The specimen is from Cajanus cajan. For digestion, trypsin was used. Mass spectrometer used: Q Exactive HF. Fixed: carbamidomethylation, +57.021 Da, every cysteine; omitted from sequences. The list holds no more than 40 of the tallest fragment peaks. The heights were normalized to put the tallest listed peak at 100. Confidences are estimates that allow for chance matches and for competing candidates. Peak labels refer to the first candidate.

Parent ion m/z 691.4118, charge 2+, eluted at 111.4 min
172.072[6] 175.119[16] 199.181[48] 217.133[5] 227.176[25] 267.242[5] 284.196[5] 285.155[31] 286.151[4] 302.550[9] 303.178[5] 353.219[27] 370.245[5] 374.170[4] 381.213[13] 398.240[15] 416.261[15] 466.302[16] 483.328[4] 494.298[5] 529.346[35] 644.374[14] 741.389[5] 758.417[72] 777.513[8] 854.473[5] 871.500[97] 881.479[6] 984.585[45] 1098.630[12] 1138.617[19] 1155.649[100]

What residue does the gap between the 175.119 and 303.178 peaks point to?
gap=128.059; residue=glutamine (Q); residue mass=128.059

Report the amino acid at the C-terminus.
Arginine, i.e. R.

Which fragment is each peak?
{"1155.649": "y10", "871.500": "y7", "758.417": "y6", "199.181": "a2", "984.585": "y8", "529.346": "y4", "285.155": "int(LGN)", "227.176": "b2", "1138.617": "y10-NH3", "175.119": "y1", "416.261": "y3", "398.240": "b4", "644.374": "y5", "381.213": "b4-NH3", "1098.630": "y9", "172.072": "int(GN)", "854.473": "y7-NH3", "370.245": "a4", "741.389": "y6-NH3", "303.178": "y2", "494.298": "b5-NH3", "284.196": "b3", "286.151": "y2-NH3"}

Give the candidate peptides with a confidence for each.
LLGNLLNDILQR (prob. 0.99)

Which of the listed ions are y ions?
y1, y2, y3, y4, y5, y6, y7, y8, y9 and y10.

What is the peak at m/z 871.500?
The peak at m/z 871.500 is y7: the last 7 residues (LNDILQR), charge 1+.

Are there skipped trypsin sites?
No.